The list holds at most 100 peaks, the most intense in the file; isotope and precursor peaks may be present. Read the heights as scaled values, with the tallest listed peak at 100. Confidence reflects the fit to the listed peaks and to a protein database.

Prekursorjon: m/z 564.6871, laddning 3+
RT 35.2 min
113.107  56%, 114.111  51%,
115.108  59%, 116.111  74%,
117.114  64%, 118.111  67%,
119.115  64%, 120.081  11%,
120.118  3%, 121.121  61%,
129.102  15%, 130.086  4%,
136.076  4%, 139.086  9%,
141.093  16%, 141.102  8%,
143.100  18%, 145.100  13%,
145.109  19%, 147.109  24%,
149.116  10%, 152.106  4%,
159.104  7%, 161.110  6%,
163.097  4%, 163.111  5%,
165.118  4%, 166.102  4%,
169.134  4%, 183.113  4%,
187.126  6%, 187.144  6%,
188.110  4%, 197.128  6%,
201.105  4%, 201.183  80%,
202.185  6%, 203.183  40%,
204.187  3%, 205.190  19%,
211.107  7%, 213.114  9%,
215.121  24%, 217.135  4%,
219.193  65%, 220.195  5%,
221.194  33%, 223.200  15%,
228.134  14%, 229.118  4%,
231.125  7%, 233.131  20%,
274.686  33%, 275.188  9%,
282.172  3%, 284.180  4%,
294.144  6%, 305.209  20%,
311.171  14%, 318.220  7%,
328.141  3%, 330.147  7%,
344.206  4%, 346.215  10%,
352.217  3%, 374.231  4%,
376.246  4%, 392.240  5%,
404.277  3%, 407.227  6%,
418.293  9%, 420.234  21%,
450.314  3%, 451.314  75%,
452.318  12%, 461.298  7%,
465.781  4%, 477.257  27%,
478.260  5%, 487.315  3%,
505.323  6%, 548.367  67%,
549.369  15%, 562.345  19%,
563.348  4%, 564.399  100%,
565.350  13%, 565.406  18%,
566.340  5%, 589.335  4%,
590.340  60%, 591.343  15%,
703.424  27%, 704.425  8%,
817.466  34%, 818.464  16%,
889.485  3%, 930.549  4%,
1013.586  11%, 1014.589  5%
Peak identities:
113.11  reporter
114.11  reporter
115.11  reporter
116.11  reporter
117.11  reporter
118.11  reporter
119.12  reporter
120.12  reporter
121.12  reporter
274.69  y2²⁺
275.19  y2²⁺ M+1
305.21  tag ion
392.24  a1
420.23  b1
451.31  y1
452.32  y1 M+1
477.26  b2
478.26  b2 M+1
548.37  y2
549.37  y2 M+1
562.35  a3
563.35  a3 M+1
590.34  b3
591.34  b3 M+1
703.42  b4
704.43  b4 M+1
817.47  b5
818.46  b5 M+1
930.55  b6
1013.59  b7-H2O
1014.59  b7-H2O M+1
Candidates: {"[iTRAQ8plex]-DGILNLTLPK[iTRAQ8plex]": "firm, 99%"}
Formula: C63[13C]14H134N18[15N]2O21; Backbone bonds with an ion: 8 of 9; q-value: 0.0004; Protein match: 16.6 kDa small heat shock protein (hspA, B0JUE5); Residues: 125-134

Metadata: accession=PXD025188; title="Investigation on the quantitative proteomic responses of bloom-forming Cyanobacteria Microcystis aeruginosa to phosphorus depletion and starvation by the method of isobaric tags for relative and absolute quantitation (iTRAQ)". Material from Microcystis aeruginosa was analysed. Cells ground in liquid nitrogen, TCA/acetone precipitation, SDT lysis, FASP trypsin digestion, 8-plex iTRAQ labelling, pooled, SCX fractionation into 15 fractions, C18 nanoLC-MS/MS (60 min) on Q Exactive, positive mode, top-10 HCD. Sample details: strain: FACHB-905; material: cells; medium: BG-11 with varied phosphorus; time: 7 days; mixed conditions: phosphorus 5.4 mg/L (2 replicates), 0.054 mg/L (3 replicates), 0 mg/L (3 replicates); fraction: SCX fraction 5. Enzyme: trypsin. MS/MS on Q Exactive HF, fragmentation by HCD.